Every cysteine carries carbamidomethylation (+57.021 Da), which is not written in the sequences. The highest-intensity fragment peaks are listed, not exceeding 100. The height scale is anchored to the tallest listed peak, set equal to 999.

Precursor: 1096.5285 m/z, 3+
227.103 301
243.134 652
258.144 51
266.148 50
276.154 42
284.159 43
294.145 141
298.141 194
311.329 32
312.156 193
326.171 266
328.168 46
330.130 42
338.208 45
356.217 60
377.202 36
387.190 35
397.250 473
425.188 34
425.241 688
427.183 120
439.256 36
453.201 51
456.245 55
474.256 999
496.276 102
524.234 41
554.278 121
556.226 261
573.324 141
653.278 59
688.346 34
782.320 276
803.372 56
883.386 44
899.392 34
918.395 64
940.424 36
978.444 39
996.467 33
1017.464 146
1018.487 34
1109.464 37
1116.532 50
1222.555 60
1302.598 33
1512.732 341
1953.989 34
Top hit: [Gln->pyro-Glu]-QSILEPEPEAEEPVMLPLDAVVDDDVPTEK
P(correct): 0.90
Alternative assignments: nothing close
PTMs: cyclisation to pyroglutamate on the N-terminus; Formula: C144H227N31O54S; Monoisotopic mass: 3286.5690 Da; Explained intensity: 77%; Bonds covered: 14 of 29; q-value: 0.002; From protein: BTB domain-containing protein (SMACR_07310, A0A8S8ZHR1); Taxon: Sordaria macrospora; Observed mass: 3286.564 Da
Assigned peaks: 276.154 -> y2 | 377.202 -> y3 | 474.256 -> y4 | 573.324 -> y5 | 688.346 -> y6 | 803.372 -> y7 | 918.395 -> y8 | 1017.464 -> y9 | 1116.532 -> y10 | 1302.598 -> y12 | 1512.732 -> y14 | 312.156 -> b3 | 425.241 -> b4 | 554.278 -> b5 | 258.144 -> y2-H2O | 456.245 -> y4-H2O | 294.145 -> b3-H2O | 284.159 -> a3 | 227.103 -> int EP | 243.134 -> int LE | 298.141 -> int PEA | 326.171 -> int EPV | 328.168 -> int PVM | 330.130 -> int EAE | 338.208 -> int ILE-H2O | 356.217 -> int ILE | 427.183 -> int EPEA | 439.256 -> int LPLD | 496.276 -> int PLDAV | 524.234 -> int PEPEA | 653.278 -> int PEPEAE

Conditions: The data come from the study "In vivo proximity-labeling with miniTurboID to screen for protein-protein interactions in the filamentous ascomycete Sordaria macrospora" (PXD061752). The sample material stems from Sordaria macrospora. Sample details: material: mycelium, biotin affinity-enriched proteins; medium: Biomalt maize medium. Cleaved with trypsin. For these measurements the instrument was Q Exactive HF. Peaks come from MaxQuant's processed lists, in which most multiply charged fragments are given as 1+.